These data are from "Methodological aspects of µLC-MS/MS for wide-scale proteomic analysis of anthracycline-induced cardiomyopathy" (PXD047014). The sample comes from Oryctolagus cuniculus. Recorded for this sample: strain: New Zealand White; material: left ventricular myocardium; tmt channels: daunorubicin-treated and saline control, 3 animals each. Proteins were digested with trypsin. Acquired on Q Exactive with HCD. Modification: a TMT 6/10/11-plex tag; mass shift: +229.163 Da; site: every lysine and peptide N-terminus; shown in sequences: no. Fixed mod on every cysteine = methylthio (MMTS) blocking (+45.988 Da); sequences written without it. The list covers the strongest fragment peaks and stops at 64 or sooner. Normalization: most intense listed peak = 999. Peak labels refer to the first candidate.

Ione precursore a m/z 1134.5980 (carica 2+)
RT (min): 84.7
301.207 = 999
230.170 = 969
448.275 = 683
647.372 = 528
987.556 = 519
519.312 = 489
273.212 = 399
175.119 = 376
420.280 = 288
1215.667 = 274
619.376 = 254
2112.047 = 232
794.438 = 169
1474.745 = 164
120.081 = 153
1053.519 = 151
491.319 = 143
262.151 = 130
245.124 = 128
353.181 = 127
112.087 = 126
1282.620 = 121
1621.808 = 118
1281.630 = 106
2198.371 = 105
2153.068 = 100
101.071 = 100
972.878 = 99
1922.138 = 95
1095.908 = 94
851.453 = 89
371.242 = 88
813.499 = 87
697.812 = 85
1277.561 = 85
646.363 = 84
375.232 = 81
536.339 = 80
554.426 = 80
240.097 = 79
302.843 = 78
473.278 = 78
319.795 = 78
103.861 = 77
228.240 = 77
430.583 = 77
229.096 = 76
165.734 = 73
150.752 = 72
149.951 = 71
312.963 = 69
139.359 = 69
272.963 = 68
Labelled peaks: 175.12 -> y1 +R | 262.15 -> y2 +S | 375.23 -> y3 +L | 987.56 -> y9 | 1215.67 -> y11 +LD | 1474.75 -> y14 +GSD | 1621.81 -> y15 +F | 301.21 -> b1 +A | 448.28 -> b2 +F | 519.31 -> b3 +A | 647.37 -> b4 +Q | 794.44 -> b5 +F | 851.45 -> b6 +G | 1053.52 -> b8 +SD | 1281.63 -> b10 +LD | 245.12 -> y2-NH3 | 273.21 -> a1 | 420.28 -> a2 | 491.32 -> a3 | 619.38 -> a4 | 101.07 -> imm(Q) | 112.09 -> imm(R-NH3) | 120.08 -> imm(F) | 230.17 -> whole tag
Candidate peptides: {"AFAQFGSDLDAATQQLLSR": 0.99}
Chemical formula: C97[13C]4H159N26[15N]O32 | Calculated monoisotopic mass: 2267.1749 Da | Precursor mass error: +2.9 ppm | Intensity explained: 74% | From protein: ATP synthase subunit alpha (ATP5F1A, G1SKT4) | Taxon: Oryctolagus cuniculus | Neutral mass: 2267.181 Da